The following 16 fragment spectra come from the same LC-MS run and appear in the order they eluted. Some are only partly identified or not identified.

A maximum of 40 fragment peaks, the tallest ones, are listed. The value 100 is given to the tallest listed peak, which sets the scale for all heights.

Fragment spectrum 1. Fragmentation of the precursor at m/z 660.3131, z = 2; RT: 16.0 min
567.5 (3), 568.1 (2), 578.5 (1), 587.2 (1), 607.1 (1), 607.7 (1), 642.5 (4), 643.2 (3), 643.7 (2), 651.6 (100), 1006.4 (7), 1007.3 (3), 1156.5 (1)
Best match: QGKPNC[Carbamidomethyl]C[Carbamidomethyl]TNIK
Conf.: 90%
Runners-up: none found
Peak identities: 651.6 precursor-H2O++ | 1006.4 y_8 | 1007.3 y_8 isotope | 1156.5 b_10-NH3

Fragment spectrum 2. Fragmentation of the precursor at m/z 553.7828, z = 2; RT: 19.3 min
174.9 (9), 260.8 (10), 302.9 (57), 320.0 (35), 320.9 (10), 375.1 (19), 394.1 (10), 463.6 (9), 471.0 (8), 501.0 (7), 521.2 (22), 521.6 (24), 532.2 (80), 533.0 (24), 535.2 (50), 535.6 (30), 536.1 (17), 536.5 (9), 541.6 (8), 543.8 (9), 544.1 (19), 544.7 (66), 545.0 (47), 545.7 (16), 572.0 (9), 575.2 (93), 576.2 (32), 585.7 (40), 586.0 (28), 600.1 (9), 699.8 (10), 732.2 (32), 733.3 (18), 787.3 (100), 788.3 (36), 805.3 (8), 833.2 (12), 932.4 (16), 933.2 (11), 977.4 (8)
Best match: YRPDAETVR
Conf.: 98%
Runners-up: none found
Peak identities: 174.9 y_1 | 320.0 b_2 | 375.1 y_3 | 394.1 y_7++ | 532.2 b_4 | 533.0 b_4 isotope | 544.7 precursor-H2O++ | 575.2 y_5 | 576.2 y_5 isotope | 732.2 b_6 | 733.3 b_6 isotope | 787.3 y_7 | 788.3 y_7 isotope | 805.3 a_7 | 833.2 b_7 | 932.4 b_8 | 933.2 b_8 isotope

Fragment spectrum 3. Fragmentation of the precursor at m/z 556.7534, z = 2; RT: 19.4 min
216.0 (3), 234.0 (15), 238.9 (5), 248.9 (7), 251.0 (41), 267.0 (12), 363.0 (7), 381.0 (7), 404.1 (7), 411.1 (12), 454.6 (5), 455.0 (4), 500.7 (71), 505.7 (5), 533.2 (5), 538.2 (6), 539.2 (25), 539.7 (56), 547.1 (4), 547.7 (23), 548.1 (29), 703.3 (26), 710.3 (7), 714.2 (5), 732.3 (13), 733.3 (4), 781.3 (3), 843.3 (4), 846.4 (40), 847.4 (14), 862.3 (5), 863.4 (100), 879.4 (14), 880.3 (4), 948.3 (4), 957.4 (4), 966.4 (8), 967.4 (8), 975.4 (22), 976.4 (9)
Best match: HENSTYFSK
Conf.: 99%
Runners-up: none found
Peak identities: 234.0 y_2 | 238.9 a_2 | 248.9 b_2-H2O | 267.0 b_2 | 363.0 b_3-H2O | 381.0 b_3 | 547.7 precursor-H2O++ | 732.3 y_6 or b_6 | 846.4 y_7 | 847.4 y_7 isotope | 862.3 b_7-NH3 | 879.4 b_7 | 880.3 b_7 isotope | 948.3 b_8-H2O | 957.4 y_8-H2O | 966.4 b_8 | 975.4 y_8 | 976.4 y_8 isotope

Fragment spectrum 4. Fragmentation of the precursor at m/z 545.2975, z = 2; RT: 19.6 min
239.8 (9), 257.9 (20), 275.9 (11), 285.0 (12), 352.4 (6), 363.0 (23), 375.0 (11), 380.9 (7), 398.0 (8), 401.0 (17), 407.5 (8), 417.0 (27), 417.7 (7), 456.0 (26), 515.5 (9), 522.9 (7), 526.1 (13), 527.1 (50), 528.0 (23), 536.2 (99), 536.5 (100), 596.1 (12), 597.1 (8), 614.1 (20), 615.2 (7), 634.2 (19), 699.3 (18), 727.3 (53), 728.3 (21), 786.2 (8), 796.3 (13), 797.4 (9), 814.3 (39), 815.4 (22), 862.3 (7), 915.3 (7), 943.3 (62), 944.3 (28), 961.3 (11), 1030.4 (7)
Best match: RAVEASLSEK
Conf.: 50%
Runners-up: RAVEASISEK (50%)
These differ only by I and L, which have the same mass.
Peak identities for the first candidate: 257.9 y_2-H2O | 275.9 y_2 | 363.0 y_3 | 407.5 b_8++ | 456.0 b_4 | 527.1 b_5 | 528.0 b_5 isotope | 536.5 precursor-H2O++ | 596.1 b_6-H2O | 614.1 b_6 | 615.2 b_6 isotope | 634.2 y_6 | 699.3 a_7 | 727.3 b_7 | 728.3 b_7 isotope | 786.2 a_8 | 796.3 b_8-H2O | 797.4 b_8-H2O isotope | 814.3 b_8 | 815.4 b_8 isotope | 862.3 y_8 | 943.3 b_9 | 944.3 b_9 isotope

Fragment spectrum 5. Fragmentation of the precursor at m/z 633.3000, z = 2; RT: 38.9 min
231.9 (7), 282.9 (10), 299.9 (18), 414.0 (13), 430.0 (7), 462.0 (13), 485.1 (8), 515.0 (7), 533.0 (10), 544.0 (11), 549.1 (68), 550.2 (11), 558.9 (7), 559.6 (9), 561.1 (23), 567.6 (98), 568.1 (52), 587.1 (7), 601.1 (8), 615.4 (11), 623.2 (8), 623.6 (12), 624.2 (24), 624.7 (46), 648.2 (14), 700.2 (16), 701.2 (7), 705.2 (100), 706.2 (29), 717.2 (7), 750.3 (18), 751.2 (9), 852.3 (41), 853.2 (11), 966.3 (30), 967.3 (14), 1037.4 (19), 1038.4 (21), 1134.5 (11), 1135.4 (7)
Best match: MPANFGVSTEGR
Conf.: 99%
Runners-up: none found
Peak identities: 231.9 y_2 | 299.9 b_3 | 414.0 b_4 | 462.0 y_4 | 533.0 a_5 | 544.0 b_5-NH3 | 549.1 y_5 | 550.2 y_5 isotope | 561.1 b_5 | 567.6 y_11++ | 601.1 b_6-NH3 | 624.2 precursor-H2O++ | 648.2 y_6 | 700.2 b_7-NH3 | 701.2 b_7-NH3 isotope | 705.2 y_7 | 706.2 y_7 isotope | 717.2 b_7 | 852.3 y_8 | 853.2 y_8 isotope | 966.3 y_9 | 967.3 y_9 isotope | 1037.4 y_10 | 1134.5 y_11 | 1135.4 y_11 isotope

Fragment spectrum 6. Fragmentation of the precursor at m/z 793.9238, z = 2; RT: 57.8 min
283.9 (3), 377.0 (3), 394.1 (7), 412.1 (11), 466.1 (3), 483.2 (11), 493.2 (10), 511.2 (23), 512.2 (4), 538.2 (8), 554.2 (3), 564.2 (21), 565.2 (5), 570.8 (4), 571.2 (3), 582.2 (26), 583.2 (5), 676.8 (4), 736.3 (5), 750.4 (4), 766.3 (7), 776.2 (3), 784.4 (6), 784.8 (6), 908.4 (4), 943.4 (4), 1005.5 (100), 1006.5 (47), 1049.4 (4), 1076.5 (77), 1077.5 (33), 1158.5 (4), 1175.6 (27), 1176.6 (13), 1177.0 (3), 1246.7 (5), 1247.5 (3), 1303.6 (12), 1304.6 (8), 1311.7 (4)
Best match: SPVGAVAPGDVVYVEK
Conf.: 99%
Runners-up: none found
Peak identities: 394.1 b_5-H2O | 412.1 b_5 | 483.2 a_6 | 493.2 b_6-H2O | 511.2 b_6 | 512.2 b_6 isotope | 538.2 y_4 | 554.2 a_7 | 564.2 b_7-H2O | 582.2 b_7 | 583.2 b_7 isotope | 750.4 y_15++ | 784.8 precursor-H2O++ | 908.4 y_8 | 1005.5 y_9 | 1006.5 y_9 isotope | 1049.4 b_12 | 1076.5 y_10 | 1077.5 y_10 isotope | 1158.5 y_11-NH3 | 1175.6 y_11 | 1176.6 y_11 isotope | 1246.7 y_12 | 1247.5 y_12 isotope | 1303.6 y_13 | 1304.6 y_13 isotope | 1311.7 b_14

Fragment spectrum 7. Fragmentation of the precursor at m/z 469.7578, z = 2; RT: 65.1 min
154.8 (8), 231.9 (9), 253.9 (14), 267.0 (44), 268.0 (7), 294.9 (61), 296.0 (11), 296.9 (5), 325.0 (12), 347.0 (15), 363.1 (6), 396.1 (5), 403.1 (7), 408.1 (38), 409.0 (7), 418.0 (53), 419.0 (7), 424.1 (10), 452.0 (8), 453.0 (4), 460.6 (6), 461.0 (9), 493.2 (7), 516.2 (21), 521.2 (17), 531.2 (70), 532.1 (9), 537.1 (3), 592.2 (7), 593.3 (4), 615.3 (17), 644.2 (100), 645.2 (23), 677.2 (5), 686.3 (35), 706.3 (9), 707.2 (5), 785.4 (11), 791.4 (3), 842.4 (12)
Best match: FFILADGR
Conf.: 95%
Runners-up: FFLLADGR (5%)
These differ only by I and L, which have the same mass.
Peak identities for the first candidate: 231.9 y_2 | 267.0 a_2 | 294.9 b_2 | 347.0 y_3 | 396.1 y_7++ | 408.1 b_3 | 409.0 b_3 isotope | 418.0 y_4 | 419.0 y_4 isotope | 460.6 precursor-H2O++ | 493.2 a_4 | 521.2 b_4 | 531.2 y_5 | 532.1 y_5 isotope | 592.2 b_5 | 593.3 b_5 isotope | 644.2 y_6 | 645.2 y_6 isotope | 707.2 b_6 | 791.4 y_7

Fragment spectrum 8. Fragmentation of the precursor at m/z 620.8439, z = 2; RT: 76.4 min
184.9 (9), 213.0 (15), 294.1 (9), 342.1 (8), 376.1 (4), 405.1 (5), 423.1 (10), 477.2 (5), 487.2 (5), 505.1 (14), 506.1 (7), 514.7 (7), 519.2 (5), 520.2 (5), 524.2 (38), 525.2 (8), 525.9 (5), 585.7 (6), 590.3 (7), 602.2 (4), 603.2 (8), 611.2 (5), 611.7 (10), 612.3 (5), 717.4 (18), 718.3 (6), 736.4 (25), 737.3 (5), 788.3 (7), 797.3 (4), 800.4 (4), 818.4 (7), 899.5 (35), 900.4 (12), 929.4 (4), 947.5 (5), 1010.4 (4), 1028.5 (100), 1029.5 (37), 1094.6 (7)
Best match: LVEYLVTEFK
Conf.: 99%
Runners-up: none found
Peak identities: 213.0 b_2 | 294.1 y_2 | 342.1 b_3 | 405.1 y_3-H2O | 423.1 y_3 | 477.2 a_4 | 487.2 b_4-H2O | 505.1 b_4 | 514.7 y_8++ | 524.2 y_4 | 525.2 y_4 isotope | 590.3 a_5 | 611.7 precursor-H2O++ | 717.4 b_6 | 736.4 y_6 | 737.3 y_6 isotope | 800.4 b_7-H2O | 818.4 b_7 | 899.5 y_7 | 900.4 y_7 isotope | 929.4 b_8-H2O | 947.5 b_8 | 1010.4 y_8-H2O | 1028.5 y_8 | 1029.5 y_8 isotope | 1094.6 b_9

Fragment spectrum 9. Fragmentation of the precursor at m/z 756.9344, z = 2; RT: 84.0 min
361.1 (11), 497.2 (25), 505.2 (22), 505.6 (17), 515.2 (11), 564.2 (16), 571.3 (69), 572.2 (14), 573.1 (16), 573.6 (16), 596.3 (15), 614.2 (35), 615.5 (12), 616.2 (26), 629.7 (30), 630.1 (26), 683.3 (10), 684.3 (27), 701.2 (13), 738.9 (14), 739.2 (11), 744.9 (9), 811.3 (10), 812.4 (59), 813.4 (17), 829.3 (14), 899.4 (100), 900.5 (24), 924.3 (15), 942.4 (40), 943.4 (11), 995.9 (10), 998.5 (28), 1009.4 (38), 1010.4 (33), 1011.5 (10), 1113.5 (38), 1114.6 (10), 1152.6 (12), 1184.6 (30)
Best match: TGGLADVSGALPITLK
Conf.: 99%
Runners-up: none found
Peak identities: 361.1 y_3 | 497.2 b_6-H2O | 515.2 b_6 | 571.3 y_5 | 572.2 y_5 isotope | 596.3 b_7-H2O | 614.2 b_7 | 683.3 b_8-H2O | 684.3 y_6 | 701.2 b_8 | 811.3 b_10-H2O | 812.4 y_8 | 813.4 y_8 isotope | 829.3 b_10 | 899.4 y_9 | 900.5 y_9 isotope | 924.3 b_11-H2O | 942.4 b_11 | 943.4 b_11 isotope | 998.5 y_10 | 1113.5 y_11 | 1114.6 y_11 isotope | 1152.6 b_13 | 1184.6 y_12

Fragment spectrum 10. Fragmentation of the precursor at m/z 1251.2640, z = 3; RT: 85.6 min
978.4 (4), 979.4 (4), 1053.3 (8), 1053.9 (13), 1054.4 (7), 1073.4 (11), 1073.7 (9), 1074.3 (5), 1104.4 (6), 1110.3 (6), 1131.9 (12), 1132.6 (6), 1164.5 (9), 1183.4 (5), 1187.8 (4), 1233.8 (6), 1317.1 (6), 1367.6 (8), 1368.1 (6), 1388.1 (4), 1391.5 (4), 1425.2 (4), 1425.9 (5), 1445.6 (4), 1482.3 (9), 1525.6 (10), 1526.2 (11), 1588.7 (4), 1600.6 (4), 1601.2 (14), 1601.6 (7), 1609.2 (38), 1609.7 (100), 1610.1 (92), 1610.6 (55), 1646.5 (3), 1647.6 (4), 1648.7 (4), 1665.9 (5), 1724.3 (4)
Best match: GFTTQPASNDTLGSLRPYGPGQDQVADITADIC[Carbamidomethyl]SAK
Conf.: 90%
Runners-up: none found
Peak identities: 978.4 y_9 | 1053.9 y_20++ | 1073.4 y_31+++ | 1131.9 y_21++ | 1164.5 y_11 | 1367.6 y_26++ | 1525.6 y_29++ | 1609.7 y_31++

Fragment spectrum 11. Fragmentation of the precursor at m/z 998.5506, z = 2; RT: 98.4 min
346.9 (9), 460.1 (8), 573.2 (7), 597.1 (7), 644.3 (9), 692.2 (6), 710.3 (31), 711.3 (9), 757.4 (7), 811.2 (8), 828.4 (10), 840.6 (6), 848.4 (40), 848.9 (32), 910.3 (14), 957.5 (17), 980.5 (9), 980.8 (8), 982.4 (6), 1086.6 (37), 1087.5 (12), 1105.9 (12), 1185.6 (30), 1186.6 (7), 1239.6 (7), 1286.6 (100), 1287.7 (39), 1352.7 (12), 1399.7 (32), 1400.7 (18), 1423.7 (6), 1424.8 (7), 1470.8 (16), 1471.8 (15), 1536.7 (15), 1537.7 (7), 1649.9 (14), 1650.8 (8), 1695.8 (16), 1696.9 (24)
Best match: GKDPQAITVEEALALIAEK
Conf.: 99%
Runners-up: none found
Peak identities: 346.9 y_3 | 460.1 y_4 | 573.2 y_5 | 597.1 b_6 | 644.3 y_6 | 692.2 b_7-H2O | 710.3 b_7 | 711.3 b_7 isotope | 757.4 y_7 | 811.2 b_8 | 828.4 y_8 | 848.4 y_16++ | 910.3 b_9 | 957.5 y_9 | 1086.6 y_10 | 1087.5 y_10 isotope | 1185.6 y_11 | 1186.6 y_11 isotope | 1239.6 b_12 | 1286.6 y_12 | 1287.7 y_12 isotope | 1352.7 b_13 | 1399.7 y_13 | 1400.7 y_13 isotope | 1423.7 b_14 | 1424.8 b_14 isotope | 1470.8 y_14 | 1471.8 y_14 isotope | 1536.7 b_15 | 1537.7 b_15 isotope | 1649.9 b_16 | 1650.8 b_16 isotope | 1695.8 y_16

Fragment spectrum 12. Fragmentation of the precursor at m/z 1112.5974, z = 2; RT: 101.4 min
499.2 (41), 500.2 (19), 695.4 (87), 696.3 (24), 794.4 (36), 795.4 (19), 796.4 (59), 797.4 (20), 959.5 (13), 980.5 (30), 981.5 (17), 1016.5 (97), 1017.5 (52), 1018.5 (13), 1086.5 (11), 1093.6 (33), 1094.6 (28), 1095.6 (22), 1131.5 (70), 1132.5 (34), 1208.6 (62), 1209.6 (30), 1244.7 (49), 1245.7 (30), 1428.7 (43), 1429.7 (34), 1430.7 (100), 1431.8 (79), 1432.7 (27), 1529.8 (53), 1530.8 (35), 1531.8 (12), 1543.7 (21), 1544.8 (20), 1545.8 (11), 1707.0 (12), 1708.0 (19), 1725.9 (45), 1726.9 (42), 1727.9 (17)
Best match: FKLEYIWLDGYTPVPNLR
Conf.: 99%
Runners-up: none found
Peak identities: 499.2 y_4 | 695.4 y_6 | 696.3 y_6 isotope | 794.4 b_6 | 795.4 b_6 isotope | 796.4 y_7 | 797.4 y_7 isotope | 959.5 y_8 | 980.5 b_7 | 981.5 b_7 isotope | 1016.5 y_9 | 1017.5 y_9 isotope | 1093.6 b_8 | 1094.6 b_8 isotope | 1131.5 y_10 | 1132.5 y_10 isotope | 1208.6 b_9 | 1209.6 b_9 isotope | 1244.7 y_11 | 1245.7 y_11 isotope | 1428.7 b_11 | 1429.7 b_11 isotope | 1430.7 y_12 | 1431.8 y_12 isotope | 1529.8 b_12 | 1530.8 b_12 isotope | 1543.7 y_13 | 1544.8 y_13 isotope | 1707.0 y_14 | 1708.0 b_14-H2O | 1725.9 b_14 | 1726.9 b_14 isotope

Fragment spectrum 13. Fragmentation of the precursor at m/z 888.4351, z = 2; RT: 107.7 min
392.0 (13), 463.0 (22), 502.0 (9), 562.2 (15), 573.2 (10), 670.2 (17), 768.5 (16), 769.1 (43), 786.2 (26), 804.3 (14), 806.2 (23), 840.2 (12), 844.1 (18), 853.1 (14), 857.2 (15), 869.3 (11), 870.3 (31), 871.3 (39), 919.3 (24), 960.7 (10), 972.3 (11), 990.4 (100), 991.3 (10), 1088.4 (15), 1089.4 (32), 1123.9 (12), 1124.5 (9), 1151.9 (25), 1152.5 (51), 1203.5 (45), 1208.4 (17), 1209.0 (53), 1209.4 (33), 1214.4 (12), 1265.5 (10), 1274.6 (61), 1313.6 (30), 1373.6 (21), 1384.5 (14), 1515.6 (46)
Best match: GMDVVANVADEIVAMGGK
Conf.: 99%
Runners-up: none found
Peak identities: 392.0 y_4 | 463.0 y_5 | 502.0 b_5 | 562.2 y_6 | 573.2 b_6 | 670.2 b_7-NH3 | 769.1 b_8-NH3 | 786.2 b_8 | 804.3 y_8 | 840.2 b_9-NH3 | 857.2 b_9 | 919.3 y_9 | 972.3 b_10 | 990.4 y_10 | 991.3 y_10 isotope | 1089.4 y_11 | 1203.5 y_12 | 1214.4 b_12 | 1274.6 y_13 | 1313.6 b_13 | 1373.6 y_14 | 1384.5 b_14 | 1515.6 b_15

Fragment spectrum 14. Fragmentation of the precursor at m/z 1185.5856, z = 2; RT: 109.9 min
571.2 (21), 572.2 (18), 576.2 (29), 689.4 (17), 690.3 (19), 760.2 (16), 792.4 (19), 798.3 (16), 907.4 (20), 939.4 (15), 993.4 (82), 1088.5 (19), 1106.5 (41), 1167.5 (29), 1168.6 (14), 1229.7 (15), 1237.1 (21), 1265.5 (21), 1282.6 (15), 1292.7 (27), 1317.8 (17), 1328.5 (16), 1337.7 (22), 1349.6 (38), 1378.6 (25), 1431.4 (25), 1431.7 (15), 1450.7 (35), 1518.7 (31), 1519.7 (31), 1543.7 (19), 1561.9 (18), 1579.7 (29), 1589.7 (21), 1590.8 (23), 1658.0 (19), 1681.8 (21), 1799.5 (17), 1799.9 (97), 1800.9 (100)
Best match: LTEQVPIASFDDFFALGSQER
Conf.: 90%
Runners-up: none found
Peak identities: 571.2 b_5 | 576.2 y_5 | 689.4 y_6 | 760.2 y_7 or y_13++ | 907.4 y_8 | 939.4 b_9 | 1431.7 y_12 | 1518.7 y_13 | 1519.7 y_13 isotope | 1589.7 y_14 | 1590.8 y_14 isotope | 1681.8 b_15 | 1799.9 y_16 | 1800.9 y_16 isotope

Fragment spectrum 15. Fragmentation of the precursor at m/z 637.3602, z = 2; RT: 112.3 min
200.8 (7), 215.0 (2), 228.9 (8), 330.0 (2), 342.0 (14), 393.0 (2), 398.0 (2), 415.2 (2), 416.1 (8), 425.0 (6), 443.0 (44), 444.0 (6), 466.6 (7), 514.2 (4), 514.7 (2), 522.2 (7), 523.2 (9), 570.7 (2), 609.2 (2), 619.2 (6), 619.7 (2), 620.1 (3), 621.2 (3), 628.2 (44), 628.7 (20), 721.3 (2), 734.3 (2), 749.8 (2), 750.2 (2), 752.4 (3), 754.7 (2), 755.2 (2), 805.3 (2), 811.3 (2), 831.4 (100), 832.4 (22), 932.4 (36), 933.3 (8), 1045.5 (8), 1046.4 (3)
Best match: DLLTPLVEAFR
Conf.: 99%
Runners-up: none found
Peak identities: 200.8 a_2 | 228.9 b_2 | 342.0 b_3 | 393.0 y_3 | 415.2 a_4 | 416.1 y_7++ | 425.0 b_4-H2O | 443.0 b_4 | 444.0 b_4 isotope | 466.6 y_8++ | 514.2 y_9-H2O++ | 523.2 y_9++ or b_5-NH3 | 621.2 y_5 | 628.2 precursor-H2O++ | 752.4 b_7 | 831.4 y_7 | 832.4 y_7 isotope | 932.4 y_8 | 933.3 y_8 isotope | 1045.5 y_9 | 1046.4 y_9 isotope

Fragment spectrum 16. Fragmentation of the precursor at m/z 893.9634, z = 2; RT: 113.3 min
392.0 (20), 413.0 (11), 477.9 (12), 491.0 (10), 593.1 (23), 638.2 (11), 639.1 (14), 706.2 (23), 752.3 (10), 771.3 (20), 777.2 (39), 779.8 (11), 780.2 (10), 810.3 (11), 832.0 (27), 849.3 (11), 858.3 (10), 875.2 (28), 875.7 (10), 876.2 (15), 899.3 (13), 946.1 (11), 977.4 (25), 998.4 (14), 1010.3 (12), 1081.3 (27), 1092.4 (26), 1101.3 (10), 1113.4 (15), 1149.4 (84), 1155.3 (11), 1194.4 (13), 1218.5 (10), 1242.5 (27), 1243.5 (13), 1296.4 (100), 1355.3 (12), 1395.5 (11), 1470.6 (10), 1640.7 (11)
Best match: IDYVFGDSLALDAFLK
Conf.: 99%
Runners-up: none found
Peak identities: 392.0 b_3 | 491.0 b_4 | 593.1 y_5 | 638.2 b_5 | 706.2 y_6 | 777.2 y_7 | 779.8 y_14++ | 810.3 b_7 | 977.4 y_9 | 1010.3 b_9 | 1081.3 b_10 | 1092.4 y_10 | 1149.4 y_11 | 1194.4 b_11 | 1296.4 y_12 | 1395.5 y_13 | 1640.7 b_15

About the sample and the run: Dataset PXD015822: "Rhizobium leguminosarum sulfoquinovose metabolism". The sample analysed here came from Rhizobium cf. leguminosarum. Recorded for this sample: material: whole cell lysate; treatment: sulfoquinovose. Digestion was done with trypsin. Note that the data were acquired on LTQ Orbitrap Elite with CID fragmentation. Fragment tolerance: 0.5 m/z.